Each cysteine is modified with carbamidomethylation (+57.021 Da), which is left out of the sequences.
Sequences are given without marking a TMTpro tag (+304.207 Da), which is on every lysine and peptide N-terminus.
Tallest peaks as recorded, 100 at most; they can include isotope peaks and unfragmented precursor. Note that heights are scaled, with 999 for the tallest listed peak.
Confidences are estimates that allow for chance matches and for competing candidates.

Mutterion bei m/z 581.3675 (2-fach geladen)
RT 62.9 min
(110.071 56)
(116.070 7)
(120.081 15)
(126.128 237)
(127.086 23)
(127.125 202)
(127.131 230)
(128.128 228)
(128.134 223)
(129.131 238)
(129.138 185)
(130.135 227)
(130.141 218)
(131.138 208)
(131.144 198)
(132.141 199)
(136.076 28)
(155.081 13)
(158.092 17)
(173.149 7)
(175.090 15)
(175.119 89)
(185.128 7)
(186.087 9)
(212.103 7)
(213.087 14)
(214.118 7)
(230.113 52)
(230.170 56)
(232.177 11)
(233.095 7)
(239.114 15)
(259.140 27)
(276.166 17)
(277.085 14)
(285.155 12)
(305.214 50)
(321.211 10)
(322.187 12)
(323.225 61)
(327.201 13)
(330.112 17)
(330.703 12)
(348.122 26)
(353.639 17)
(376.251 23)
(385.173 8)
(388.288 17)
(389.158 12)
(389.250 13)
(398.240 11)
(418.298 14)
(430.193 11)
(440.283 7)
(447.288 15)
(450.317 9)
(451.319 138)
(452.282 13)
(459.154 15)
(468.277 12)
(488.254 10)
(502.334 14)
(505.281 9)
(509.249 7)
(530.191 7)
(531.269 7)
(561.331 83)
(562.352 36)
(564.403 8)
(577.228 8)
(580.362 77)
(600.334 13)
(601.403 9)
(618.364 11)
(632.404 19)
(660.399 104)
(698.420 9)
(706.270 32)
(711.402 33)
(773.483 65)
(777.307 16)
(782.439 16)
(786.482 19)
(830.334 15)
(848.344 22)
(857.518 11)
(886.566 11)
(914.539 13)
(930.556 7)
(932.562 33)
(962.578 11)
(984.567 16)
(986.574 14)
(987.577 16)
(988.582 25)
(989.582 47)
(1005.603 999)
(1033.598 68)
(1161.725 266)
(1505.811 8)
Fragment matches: y1+ +R = 175.119, y2+ +T = 276.166, y3+ +I = 389.250, y4+ +L = 502.334, y5+ +V = 601.403, y7+ +AN = 786.482, b1+ +A = 376.251, b2+ +A = 447.288, b3+ +N = 561.331, b4+ +V = 660.399, b5+ +L = 773.483, b6+ +I = 886.566, y1-NH3+ = 158.092, y2-NH3+ = 259.140, y6-NH3+ = 698.420, a4+ = 632.404, precursor+ = 1161.725, tag ion = 305.214, reporter ion = 126.128, reporter ion = 127.125, reporter ion = 127.131, reporter ion = 128.128, reporter ion = 128.134, reporter ion = 129.131, reporter ion = 129.138, reporter ion = 130.135, reporter ion = 130.141, reporter ion = 131.138, reporter ion = 131.144, reporter ion = 132.141
First choice: AANVLITR
Chance of being right: 99%
Modifications: only the fixed ones
Molecular formula: C45[13C]7H93N13[15N]2O14
Theoretical neutral mass: 1160.7202 Da
Bond coverage: 7 of 7
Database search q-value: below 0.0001
From protein: Cyclin-dependent kinase 9 (Cdk9, Q99J95)
Residues: 152-159
Precursor neutral mass: 1160.720 Da
Order taken from the database: none

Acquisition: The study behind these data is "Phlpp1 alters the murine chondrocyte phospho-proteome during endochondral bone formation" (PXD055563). The sample material stems from Mus musculus. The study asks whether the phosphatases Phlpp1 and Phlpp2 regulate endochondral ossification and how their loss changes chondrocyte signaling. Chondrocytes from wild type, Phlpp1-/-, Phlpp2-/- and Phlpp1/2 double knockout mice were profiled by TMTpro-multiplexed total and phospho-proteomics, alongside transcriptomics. Sample conditions: material: chondrocytes; extract: total protein (unenriched); fraction: 09. Cleavage enzyme: trypsin. Data were collected on Orbitrap Fusion Lumos.